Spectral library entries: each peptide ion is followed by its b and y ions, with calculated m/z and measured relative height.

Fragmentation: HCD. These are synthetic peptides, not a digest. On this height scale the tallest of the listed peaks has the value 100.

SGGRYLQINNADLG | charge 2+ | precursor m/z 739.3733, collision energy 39
145.061 5 b2+
189.123 20 y2+
202.082 2 b3+
358.183 31 b4+
381.698 11 b7++
438.240 3 b8++
495.262 3 b9++
521.247 18 b5+
552.283 3 b10++
587.802 3 b11++
634.331 41 b6+
762.389 100 b7+
875.473 25 b8+
989.516 23 b9+
1103.559 10 b10+
1174.596 2 b11+
1289.623 29 b12+

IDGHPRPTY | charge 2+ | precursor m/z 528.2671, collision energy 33
182.081 2 y1+
229.118 3 b2+
283.129 1 y2+
380.182 5 y3+
385.701 7 y6++
414.212 9 y7++
423.199 8 b4+
437.730 2 b8++
471.725 17 y8++
536.283 3 y4+
633.336 100 y5+
676.353 3 b6+
770.394 3 y6+
827.416 14 y7+
942.443 13 y8+

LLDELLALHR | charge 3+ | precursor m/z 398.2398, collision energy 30
156.593 2 y2++
175.119 23 y1+
213.135 3 y3++
227.175 15 b2+
248.653 4 y4++
305.195 7 y5++
312.178 21 y2+
342.202 5 b3+
361.737 8 y6++
425.262 36 y3+
426.259 9 y7++
471.245 16 b4+
483.772 9 y8++
496.299 100 y4+
540.314 3 y9++
584.329 3 b5+
609.383 82 y5+
722.467 30 y6+
851.510 11 y7+
966.537 10 y8+